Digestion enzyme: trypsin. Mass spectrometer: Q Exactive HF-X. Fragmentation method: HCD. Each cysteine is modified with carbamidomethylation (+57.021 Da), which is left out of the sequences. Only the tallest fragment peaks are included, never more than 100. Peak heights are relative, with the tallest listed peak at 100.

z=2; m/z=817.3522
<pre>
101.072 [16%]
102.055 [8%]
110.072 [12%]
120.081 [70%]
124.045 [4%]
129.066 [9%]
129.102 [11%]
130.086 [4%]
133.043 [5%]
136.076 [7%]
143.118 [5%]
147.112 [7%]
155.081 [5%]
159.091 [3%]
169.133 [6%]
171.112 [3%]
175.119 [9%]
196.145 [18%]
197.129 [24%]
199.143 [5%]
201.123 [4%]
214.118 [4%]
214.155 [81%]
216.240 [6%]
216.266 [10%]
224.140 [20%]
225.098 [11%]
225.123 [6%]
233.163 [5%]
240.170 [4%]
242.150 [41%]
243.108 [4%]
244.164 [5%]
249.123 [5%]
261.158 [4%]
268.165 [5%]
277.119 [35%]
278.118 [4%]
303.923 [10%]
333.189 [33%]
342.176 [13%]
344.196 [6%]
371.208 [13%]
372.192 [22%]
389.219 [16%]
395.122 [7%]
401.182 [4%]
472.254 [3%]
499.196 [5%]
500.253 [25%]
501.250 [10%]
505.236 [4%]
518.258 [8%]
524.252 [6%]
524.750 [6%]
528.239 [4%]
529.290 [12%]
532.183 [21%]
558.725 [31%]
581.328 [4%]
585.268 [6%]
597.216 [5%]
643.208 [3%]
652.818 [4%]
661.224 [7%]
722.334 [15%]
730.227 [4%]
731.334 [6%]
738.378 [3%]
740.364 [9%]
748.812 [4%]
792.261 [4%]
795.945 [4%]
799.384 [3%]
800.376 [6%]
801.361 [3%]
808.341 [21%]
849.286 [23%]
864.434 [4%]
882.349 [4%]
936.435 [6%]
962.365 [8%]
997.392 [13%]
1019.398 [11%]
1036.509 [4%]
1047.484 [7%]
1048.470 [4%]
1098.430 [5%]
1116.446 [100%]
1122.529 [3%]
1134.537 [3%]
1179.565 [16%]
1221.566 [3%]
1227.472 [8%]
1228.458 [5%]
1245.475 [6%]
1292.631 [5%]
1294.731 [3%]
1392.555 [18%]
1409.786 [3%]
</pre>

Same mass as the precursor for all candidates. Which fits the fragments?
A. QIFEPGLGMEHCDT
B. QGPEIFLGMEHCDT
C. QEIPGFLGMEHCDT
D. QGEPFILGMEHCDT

The answer is QIFEPGLGMEHCDT, option A. Per candidate, the matched b and y ions number 14 for A, 6 for B, 6 for C and 6 for D.

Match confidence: 99%
What each peak is:
101.072 a1
102.055 y1-H2O
110.072 H immonium
120.081 F immonium
133.043 C(cam) immonium
143.118 internal-GL-CO
155.081 internal-PG
171.112 internal-GL
214.155 a2
224.140 b2-H2O
225.123 b2-NH3
233.163 internal-IF-CO
242.150 b2
249.123 internal-FE-CO
261.158 internal-IF
268.165 internal-PGL
277.119 internal-FE
371.208 b3-H2O
372.192 b3-NH3
389.219 b3
395.122 y3
500.253 b4-H2O
518.258 b4
532.183 y4
558.725 y10²⁺
585.268 internal-PGLGME
643.208 y5-H2O
661.224 y5
748.812 b13-H2O²⁺
792.261 y6
808.341 p-H2O²⁺
849.286 y7
962.365 y8
1019.398 y9
1098.430 y10-H2O
1116.446 y10
1221.566 b11-H2O
1227.472 y11-H2O
1245.475 y11
1392.555 y12